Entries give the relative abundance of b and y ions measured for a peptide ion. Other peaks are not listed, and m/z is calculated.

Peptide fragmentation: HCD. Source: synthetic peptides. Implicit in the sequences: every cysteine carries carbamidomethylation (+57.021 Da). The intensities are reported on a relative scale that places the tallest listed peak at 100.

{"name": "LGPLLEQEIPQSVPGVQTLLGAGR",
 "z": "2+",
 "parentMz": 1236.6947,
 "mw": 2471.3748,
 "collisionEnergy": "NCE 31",
 "x": [175.119,232.140,268.166,303.178,360.199,381.250,473.283,494.334,586.367,623.376,687.415,740.418,751.435,796.960,815.473,880.477,914.542,971.563,993.562,1068.616,1090.614,1151.642,1167.684,1218.673,1254.716,1305.705,1382.775,1404.773,1479.828,1592.912,1721.954,1850.013,1979.056],
 "I": [2,5,10,2,11,11,6,10,3,11,4,1,6,1,6,27,1,2,21,55,1,1,6,1,6,1,2,2,100,10,5,3,3],
 "annotation": ["y1","y2","b3","y3","y4","b4","y5","b5","y6","b6","y7","y15++","b7","y16++","y8","b8","y9","y10","b9","y11","b10","y22++","y12","b11","y13","b12","y14","b13","y15","y16","y17","y18","y19"]}

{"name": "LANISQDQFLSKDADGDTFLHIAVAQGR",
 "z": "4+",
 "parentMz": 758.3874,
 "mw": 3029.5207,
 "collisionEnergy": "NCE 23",
 "x": [175.119,185.128,232.140,299.171,301.174,360.199,412.255,426.246,431.236,482.788,499.287,530.305,556.322,601.342,605.311,606.846,627.346,634.322,664.359,672.017,692.870,714.426,721.039,730.873,742.373,750.384,763.726,766.391,773.041,785.902,802.068,810.736,823.905,834.415,843.416,844.754,851.485,870.432,873.765,891.117,907.463,909.929,911.459,949.474,950.979,960.453,964.569,973.153,1007.521,1081.055,1130.584,1202.598,1212.685,1384.733],
 "I": [1,20,1,39,1,1,12,7,3,2,3,3,1,11,1,6,1,4,2,2,6,7,3,2,1,6,5,1,1,3,8,1,1,1,6,15,5,1,100,1,2,1,18,32,3,1,1,9,2,1,1,1,1,1],
 "annotation": ["y1","b2","y2","b3","y6++","y3","b4","y8++","y4","y9++","b5","y5","y10++","y6","y17+++","y11++","b6","y18+++","y12++","y19+++","y13++","y7","y20+++","b13++","b7","y14++","y21+++","b14++","b21+++","y15++","y22+++","b22+++","b15++","b23+++","y16++","y23+++","y8","b8","y24+++","b25+++","y17++","b17++","y25+++","y26+++","y18++","b18++","y9","y27+++","y19++","y20++","b10","y22++","y11","y13"]}

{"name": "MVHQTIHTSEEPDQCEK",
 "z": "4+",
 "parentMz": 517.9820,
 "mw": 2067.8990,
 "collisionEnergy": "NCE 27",
 "x": [147.113,231.116,276.155,282.626,368.175,388.666,424.216,431.868,436.186,474.740,496.234,518.256,564.245,582.777,647.298,679.272,680.278,753.338,776.324],
 "I": [2,1,1,1,2,15,1,1,4,1,1,100,6,10,21,5,1,1,5],
 "annotation": ["y1","b2","y2","y4++","b3","y6++","b7++","b11+++","y3","b8++","b4","b9++","y4","b10++","b11++","y5","y11++","b13++","y6"]}

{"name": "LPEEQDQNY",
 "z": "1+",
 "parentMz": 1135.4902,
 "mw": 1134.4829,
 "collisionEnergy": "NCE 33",
 "x": [182.081,211.144,296.124,340.187,424.183,469.229,539.210,597.288,667.268,712.315,796.311,840.373,954.416,1022.406],
 "I": [6,36,14,41,6,53,5,57,11,100,6,36,27,30],
 "annotation": ["y1","b2","y2","b3","y3","b4","y4","b5","y5","b6","y6","b7","b8","y8"]}

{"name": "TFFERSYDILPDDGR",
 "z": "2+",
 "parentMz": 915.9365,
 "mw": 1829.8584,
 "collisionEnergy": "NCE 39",
 "x": [175.119,232.140,249.123,347.167,396.192,462.194,523.733,559.247,653.823,672.331,681.336,718.344,768.367,785.415,865.413,900.442,931.431,1046.458,1063.505,1150.537,1159.542,1272.626,1484.706,1599.733],
 "I": [15,100,27,43,6,3,1,19,3,7,6,1,2,19,1,4,1,45,4,7,5,3,5,5],
 "annotation": ["y1","y2","b2","y3","b3","y4","b8++","y5","y11++","y6","b5","y12++","b6","y7","y14++","y8","b7","b8","y9","y10","b9","b10","b12","b13"]}

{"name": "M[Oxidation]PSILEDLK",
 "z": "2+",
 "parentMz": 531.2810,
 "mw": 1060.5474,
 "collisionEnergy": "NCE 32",
 "x": [147.113,245.095,260.197,332.127,375.224,445.212,457.763,504.266,558.296,617.350,687.338,730.435,802.365,817.467,914.519],
 "I": [36,28,100,7,21,5,22,28,6,51,2,23,14,44,34],
 "annotation": ["y1","b2","y2","b3","y3","b4","y8++","y4","b5","y5","b6","y6","b7","y7","y8"]}

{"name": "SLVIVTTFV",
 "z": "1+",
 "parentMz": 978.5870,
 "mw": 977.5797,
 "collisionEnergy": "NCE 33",
 "x": [201.123,265.155,300.192,413.276,467.250,512.344],
 "I": [36,9,100,41,2,9],
 "annotation": ["b2","y2","b3","b4","y4","b5"]}

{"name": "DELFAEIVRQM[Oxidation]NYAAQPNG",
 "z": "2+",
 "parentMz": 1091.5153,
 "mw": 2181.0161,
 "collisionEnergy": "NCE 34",
 "x": [190.082,245.077,287.135,358.161,415.194,505.229,576.266,705.309,813.385,818.393,1073.563,1201.621],
 "I": [19,17,100,15,4,5,3,4,3,2,6,3],
 "annotation": ["y2","b2","y3","b3","y4","b4","b5","b6","b13++","b7","b9","b10"]}

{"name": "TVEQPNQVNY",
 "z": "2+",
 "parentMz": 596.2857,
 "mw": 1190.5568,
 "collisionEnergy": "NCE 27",
 "x": [182.081,201.123,296.124,330.166,395.193,458.225,523.251,637.294,669.320,734.347,797.379,862.405,896.447,991.448,1010.490],
 "I": [76,55,100,24,10,49,8,2,16,47,60,7,36,3,11],
 "annotation": ["y1","b2","y2","b3","y3","b4","y4","y5","b6","y6","b7","y7","b8","y8","b9"]}

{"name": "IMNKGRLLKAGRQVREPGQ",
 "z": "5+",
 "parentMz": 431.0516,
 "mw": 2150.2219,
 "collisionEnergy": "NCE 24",
 "x": [147.076,204.098,245.132,301.151,350.700,352.223,359.175,375.902,407.242,463.784,487.270,513.776,527.831,536.653,549.294,555.660,574.686,598.359,613.342,636.373],
 "I": [64,7,33,9,4,16,7,7,15,100,27,21,57,12,47,32,8,48,13,50],
 "annotation": ["y1","y2","b2","y3","b6++","b9+++","b3","b10+++","b7++","b8++","b4","y9++","b9++","y14+++","y10++","y15+++","b15+++","y16+++","y11++","y17+++"]}